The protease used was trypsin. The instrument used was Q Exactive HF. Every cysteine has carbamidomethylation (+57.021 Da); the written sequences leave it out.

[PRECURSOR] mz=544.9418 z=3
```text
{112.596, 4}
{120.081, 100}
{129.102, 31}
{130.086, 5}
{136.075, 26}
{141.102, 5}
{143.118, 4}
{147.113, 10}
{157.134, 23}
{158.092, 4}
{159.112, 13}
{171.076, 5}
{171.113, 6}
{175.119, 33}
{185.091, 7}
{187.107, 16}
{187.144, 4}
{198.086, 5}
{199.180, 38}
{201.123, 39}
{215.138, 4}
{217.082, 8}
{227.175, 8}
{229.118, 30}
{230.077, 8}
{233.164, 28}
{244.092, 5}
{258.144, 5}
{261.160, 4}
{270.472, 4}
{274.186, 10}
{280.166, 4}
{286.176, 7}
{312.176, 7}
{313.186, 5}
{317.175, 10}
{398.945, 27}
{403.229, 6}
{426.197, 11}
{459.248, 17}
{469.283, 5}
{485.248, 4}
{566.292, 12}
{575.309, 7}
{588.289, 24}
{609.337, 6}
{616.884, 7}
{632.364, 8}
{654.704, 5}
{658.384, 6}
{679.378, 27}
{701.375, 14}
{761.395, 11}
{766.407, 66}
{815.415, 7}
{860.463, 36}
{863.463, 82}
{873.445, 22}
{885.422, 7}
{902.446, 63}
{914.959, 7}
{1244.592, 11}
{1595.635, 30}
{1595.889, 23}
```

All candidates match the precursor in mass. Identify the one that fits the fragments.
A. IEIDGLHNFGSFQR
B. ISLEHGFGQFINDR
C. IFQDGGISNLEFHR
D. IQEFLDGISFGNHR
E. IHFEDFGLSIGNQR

IFQDGGISNLEFHR, candidate C.

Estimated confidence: 0.99
Ion assignments: 120.081 immonium F, 902.446 y7, 175.119 y1, 233.164 a2, 588.289 y4, 459.248 y3, 701.375 y5, 1244.592 y11, 230.077 int. DGG, 815.415 y6, 312.176 y2, 885.422 y7-NH3, 258.144 int. GIS, 158.092 y1-NH3, 261.160 b2
Probable co-eluting peptide: ILPSLYIDR [z=2] - 227.175 b2, 403.229 y3, 566.292 y4, 679.378 y5, 766.407 y6, 863.463 y7